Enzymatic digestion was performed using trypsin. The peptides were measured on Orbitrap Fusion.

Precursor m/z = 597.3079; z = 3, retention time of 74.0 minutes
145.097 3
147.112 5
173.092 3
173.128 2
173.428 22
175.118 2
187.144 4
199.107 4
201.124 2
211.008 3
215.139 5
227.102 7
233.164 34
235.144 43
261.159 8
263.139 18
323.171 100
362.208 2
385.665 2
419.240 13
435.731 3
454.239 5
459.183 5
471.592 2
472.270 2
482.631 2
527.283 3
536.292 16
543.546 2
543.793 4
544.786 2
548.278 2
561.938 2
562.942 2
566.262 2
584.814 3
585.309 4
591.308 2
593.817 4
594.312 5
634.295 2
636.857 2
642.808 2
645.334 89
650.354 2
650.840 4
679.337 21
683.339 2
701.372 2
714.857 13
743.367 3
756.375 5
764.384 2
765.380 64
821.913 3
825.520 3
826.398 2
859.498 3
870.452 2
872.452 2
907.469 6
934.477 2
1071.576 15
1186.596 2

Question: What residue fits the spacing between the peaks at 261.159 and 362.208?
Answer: With a residue mass of 101.048, threonine (T) matches the gap of 101.049.

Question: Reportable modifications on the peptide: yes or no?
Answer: No, there is none to report.

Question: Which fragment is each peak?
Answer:
y14^2: 765.380
a2: 233.164
y12^2: 679.337
y9^2: 536.292
y9: 1071.576
y13^2: 714.857
b2: 261.159
y14-H2O^2: 756.375
y1: 147.112
y15^2: 821.913
y7: 859.498
y9-H2O^2: 527.283
b3: 362.208
y10: 1186.596
precursor-H2O^3: 591.308

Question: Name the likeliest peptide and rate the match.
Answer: FITAGNDPDELRNTVK
ID confidence: very strong, 99%